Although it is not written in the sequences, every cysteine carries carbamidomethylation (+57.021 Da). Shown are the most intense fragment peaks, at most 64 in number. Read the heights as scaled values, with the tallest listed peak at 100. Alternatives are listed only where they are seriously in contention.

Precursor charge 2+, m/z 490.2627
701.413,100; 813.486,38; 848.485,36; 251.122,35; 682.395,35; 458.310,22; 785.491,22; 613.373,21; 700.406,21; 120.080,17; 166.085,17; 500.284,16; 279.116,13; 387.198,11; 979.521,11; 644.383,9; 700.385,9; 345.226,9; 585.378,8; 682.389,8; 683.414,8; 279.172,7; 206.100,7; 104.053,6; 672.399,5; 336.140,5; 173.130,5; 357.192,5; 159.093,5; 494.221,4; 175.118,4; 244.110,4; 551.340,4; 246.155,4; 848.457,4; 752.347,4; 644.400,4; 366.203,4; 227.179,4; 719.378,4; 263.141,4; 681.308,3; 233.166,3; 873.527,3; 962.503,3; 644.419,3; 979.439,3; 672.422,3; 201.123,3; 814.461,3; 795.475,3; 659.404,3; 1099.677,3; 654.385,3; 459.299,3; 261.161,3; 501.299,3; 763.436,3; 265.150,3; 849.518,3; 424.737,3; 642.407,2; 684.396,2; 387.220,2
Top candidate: MFGWLVAR (99%)
Formula: C47H70N12O9S; Theoretical neutral mass: 978.5109 Da; Explained intensity: 46%; Species: Schistosoma haematobium; Measured neutral mass: 978.511 Da; Order not shown by the fragments: none
Annotation:
701.413,100 [y6]; 813.486,38 [none]; 848.485,36 [y7]; 251.122,35 [a2]; 682.395,35 [none]; 458.310,22 [y4]; 785.491,22 [none]; 613.373,21 [none]; 700.406,21 [none]; 120.080,17 [F immonium]; 166.085,17 [none]; 500.284,16 [none]; 279.116,13 [b2]; 387.198,11 [none]; 979.521,11 [precursor]; 644.383,9 [y5]; 700.385,9 [none]; 345.226,9 [y3]; 585.378,8 [none]; 682.389,8 [none]; 683.414,8 [none]; 279.172,7 [none]; 206.100,7 [none]; 104.053,6 [M immonium]; 672.399,5 [none]; 336.140,5 [b3]; 173.130,5 [none]; 357.192,5 [internal-GWL]; 159.093,5 [W immonium]; 494.221,4 [none]; 175.118,4 [y1]; 244.110,4 [internal-GW]; 551.340,4 [none]; 246.155,4 [y2]; 848.457,4 [none]; 752.347,4 [none]; 644.400,4 [none]; 366.203,4 [none]; 227.179,4 [none]; 719.378,4 [none]; 263.141,4 [none]; 681.308,3 [none]; 233.166,3 [none]; 873.527,3 [none]; 962.503,3 [none]; 644.419,3 [none]; 979.439,3 [none]; 672.422,3 [none]; 201.123,3 [none]; 814.461,3 [none]; 795.475,3 [none]; 659.404,3 [none]; 1099.677,3 [none]; 654.385,3 [none]; 459.299,3 [none]; 261.161,3 [none]; 501.299,3 [none]; 763.436,3 [none]; 265.150,3 [none]; 849.518,3 [none]; 424.737,3 [y7++]; 642.407,2 [none]; 684.396,2 [y6-NH3]; 387.220,2 [none]

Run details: Species of origin: Schistosoma haematobium. Experimental condition: strain: Egyptian strain. The protease used was trypsin. Instrument of acquisition: TripleTOF 5600.